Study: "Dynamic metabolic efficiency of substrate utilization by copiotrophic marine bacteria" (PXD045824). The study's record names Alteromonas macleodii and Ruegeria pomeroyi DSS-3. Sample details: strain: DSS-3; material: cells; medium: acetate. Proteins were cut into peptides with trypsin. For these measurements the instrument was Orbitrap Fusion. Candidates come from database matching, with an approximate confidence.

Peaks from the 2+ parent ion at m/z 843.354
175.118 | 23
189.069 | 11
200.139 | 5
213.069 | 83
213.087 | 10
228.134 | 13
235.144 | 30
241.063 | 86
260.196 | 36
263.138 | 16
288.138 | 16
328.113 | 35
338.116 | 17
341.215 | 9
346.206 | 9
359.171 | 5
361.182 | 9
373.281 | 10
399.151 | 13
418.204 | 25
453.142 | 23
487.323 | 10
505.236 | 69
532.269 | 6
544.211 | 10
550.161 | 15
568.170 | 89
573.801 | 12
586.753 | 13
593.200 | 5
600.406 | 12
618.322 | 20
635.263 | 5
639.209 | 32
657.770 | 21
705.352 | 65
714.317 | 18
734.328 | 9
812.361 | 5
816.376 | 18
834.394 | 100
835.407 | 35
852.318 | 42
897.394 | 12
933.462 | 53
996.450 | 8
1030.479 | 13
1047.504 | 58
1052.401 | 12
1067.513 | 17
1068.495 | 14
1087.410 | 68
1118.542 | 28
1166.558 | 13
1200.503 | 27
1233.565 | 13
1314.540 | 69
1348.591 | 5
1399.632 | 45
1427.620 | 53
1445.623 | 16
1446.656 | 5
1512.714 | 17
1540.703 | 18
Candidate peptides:
#1 C[Pyro-carbamidomethyl]PPDDANVESLSGGER, likely
Fragment annotation: 175.12 y1, 213.07 a2, 213.09 int(PD), 241.06 b2, 328.11 int(PDD), 338.12 b3, 361.18 y3, 399.15 int(PDDA), 418.20 y4, 453.14 b4, 505.24 y5, 550.16 b5-H2O, 568.17 b5, 618.32 y6, 639.21 b6, 705.35 y7, 714.32 y14-H2O++, 816.38 y8-H2O, 834.39 y8, 852.32 b8, 933.46 y9, 1030.48 y10-NH3, 1047.50 y10, 1118.54 y11, 1233.57 y12, 1348.59 y13